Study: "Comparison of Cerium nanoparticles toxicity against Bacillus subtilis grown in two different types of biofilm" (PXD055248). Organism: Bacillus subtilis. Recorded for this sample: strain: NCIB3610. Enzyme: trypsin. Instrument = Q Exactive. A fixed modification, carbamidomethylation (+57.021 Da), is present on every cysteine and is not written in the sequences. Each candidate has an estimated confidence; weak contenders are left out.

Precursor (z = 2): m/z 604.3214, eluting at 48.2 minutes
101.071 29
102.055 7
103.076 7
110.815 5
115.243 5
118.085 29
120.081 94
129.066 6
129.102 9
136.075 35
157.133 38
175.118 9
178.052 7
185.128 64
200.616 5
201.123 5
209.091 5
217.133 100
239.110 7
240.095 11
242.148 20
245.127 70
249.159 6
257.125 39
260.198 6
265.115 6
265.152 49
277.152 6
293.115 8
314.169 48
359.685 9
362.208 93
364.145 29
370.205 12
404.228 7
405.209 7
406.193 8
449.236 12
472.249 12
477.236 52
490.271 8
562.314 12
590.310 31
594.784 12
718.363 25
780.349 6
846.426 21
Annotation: 118.085 [y1 +V] | 265.152 [y2 +F] | 362.208 [y3 +P] | 490.271 [y4 +Q] | 185.128 [b2 +LA] | 314.169 [b3 +E] | 477.236 [b4 +Y] | 590.310 [b5 +I] | 718.363 [b6 +Q] | 846.426 [b7 +Q] | 472.249 [y4-H2O] | 157.133 [a2] | 449.236 [a4] | 217.133 [PF-CO internal] | 242.148 [IQ internal] | 245.127 [PF internal] | 249.159 [YI-CO internal] | 257.125 [QQ internal] | 277.152 [YI internal] | 364.145 [AEY internal] | 370.205 [IQQ internal] | 405.209 [YIQ internal] | 406.193 [EYI internal] | 101.071 [imm Q] | 102.055 [imm E] | 120.081 [imm F] | 136.075 [imm Y]
Interpretation: LAEYIQQPFV
Posterior probability: 0.99
Mods: none
Monoisotopic mass: 1206.6285 Da
Backbone bonds with an ion: 8 of 9
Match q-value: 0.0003